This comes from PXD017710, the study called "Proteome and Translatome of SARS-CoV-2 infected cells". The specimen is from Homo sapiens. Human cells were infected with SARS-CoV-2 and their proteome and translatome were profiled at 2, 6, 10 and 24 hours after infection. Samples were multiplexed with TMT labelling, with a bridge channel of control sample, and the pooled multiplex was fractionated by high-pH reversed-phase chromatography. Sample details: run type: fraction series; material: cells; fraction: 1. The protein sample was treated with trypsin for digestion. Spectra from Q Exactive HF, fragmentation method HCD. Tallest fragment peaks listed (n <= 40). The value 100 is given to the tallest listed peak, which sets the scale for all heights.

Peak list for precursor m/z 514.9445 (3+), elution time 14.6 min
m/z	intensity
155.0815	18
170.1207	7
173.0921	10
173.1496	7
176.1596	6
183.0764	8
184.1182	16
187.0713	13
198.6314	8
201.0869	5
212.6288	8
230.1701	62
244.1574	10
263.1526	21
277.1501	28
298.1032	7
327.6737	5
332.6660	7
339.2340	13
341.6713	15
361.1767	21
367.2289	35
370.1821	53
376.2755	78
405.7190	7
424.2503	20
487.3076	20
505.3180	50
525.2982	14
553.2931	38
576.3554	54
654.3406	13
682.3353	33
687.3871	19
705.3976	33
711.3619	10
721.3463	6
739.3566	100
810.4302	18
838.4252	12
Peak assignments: 376.2755: y1 +K[+229.1629], 505.3180: y2 +E, 576.3554: y3 +A, 705.3976: y4 +E, 367.2289: b1 +[+229.1629]-H, 184.1182: b1++, 424.2503: b2 +G, 212.6288: b2++, 553.2931: b3 +E, 277.1501: b3++, 682.3353: b4 +E, 341.6713: b4++, 739.3566: b5 +G, 370.1821: b5++, 838.4252: b6 +V, 487.3076: y2-H2O, 244.1574: y2-H2O++, 687.3871: y4-H2O, 332.6660: b4-H2O++, 721.3463: b5-H2O, 361.1767: b5-H2O++, 339.2340: a1, 525.2982: a3, 654.3406: a4, 711.3619: a5, 810.4302: a6, 173.0921: internal EA-CO, 183.0764: internal EA-H2O, 187.0713: internal GE, 201.0869: internal EA, 230.1701: tag ion
ID: [+229.1629]-HGEEGVEAEK[+229.1629]
Match confidence: 99%
Share of listed intensity explained: 91% | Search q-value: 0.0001 | Organism: Homo sapiens | Observed mass: 1541.812 Da | Residues the ladder does not order: none